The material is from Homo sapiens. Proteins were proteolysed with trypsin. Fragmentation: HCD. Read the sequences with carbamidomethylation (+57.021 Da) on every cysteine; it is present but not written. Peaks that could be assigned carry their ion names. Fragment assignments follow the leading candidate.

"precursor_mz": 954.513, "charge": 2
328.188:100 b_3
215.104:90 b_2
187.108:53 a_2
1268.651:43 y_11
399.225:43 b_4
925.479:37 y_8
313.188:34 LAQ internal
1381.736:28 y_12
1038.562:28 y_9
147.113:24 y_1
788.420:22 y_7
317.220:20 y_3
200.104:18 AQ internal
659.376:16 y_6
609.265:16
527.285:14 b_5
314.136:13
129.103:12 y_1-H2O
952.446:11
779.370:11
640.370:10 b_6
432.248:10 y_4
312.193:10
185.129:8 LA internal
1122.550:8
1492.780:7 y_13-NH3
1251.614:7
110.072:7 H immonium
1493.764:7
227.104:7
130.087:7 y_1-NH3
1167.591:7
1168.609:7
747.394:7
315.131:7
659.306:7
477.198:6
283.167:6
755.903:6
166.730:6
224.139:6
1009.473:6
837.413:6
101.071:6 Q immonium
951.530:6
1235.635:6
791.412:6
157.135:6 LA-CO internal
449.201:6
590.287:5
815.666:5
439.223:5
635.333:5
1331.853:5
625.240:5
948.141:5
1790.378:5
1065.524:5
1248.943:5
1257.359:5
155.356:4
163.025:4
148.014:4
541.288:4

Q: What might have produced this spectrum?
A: DVLAQITELHQ(deam)NLDGLK
Estimated probability: 0.98